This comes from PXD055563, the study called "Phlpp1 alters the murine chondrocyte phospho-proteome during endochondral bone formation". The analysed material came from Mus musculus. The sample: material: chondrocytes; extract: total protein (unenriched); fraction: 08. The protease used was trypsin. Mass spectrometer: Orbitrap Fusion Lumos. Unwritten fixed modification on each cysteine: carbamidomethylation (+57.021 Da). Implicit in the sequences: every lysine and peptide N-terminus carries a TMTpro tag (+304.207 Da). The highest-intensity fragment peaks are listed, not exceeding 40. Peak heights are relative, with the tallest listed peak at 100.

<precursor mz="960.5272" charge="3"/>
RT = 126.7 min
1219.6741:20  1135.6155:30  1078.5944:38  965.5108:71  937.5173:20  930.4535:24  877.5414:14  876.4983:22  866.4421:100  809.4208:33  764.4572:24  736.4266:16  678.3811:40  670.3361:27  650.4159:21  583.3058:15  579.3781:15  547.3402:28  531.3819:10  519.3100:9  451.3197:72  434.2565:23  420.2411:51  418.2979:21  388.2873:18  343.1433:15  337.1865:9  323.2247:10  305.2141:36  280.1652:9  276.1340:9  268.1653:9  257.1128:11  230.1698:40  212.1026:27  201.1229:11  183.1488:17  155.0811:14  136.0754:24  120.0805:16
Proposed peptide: ELMMGVLGPLSIDPNMLNAQK
Match confidence: 99%
Elemental formula: C114[13C]14H217N27[15N]4O36S3 | Error: -0.6 ppm | Protein: Actin cross-linking family 7 (Macf1, B1ARU4) | Residues: 4557-4577 | Observed mass: 2878.560 Da | Residues whose order the peaks leave open: P9-D13, P14-M16
Peaks accounted for: 155.0811 -> int GP, 201.1229 -> int LS, 212.1026 -> int PN, 268.1653 -> int LGP, 305.2141 -> tag ion, 343.1433 -> int PNM, 434.2565 -> b1, 451.3197 -> y1, 547.3402 -> b2, 579.3781 -> y2, 650.4159 -> y3, 678.3811 -> b3, 764.4572 -> y4, 809.4208 -> b4, 866.4421 -> b5, 877.5414 -> y5, 937.5173 -> a6, 965.5108 -> b6, 1078.5944 -> b7, 1135.6155 -> b8, 1219.6741 -> y8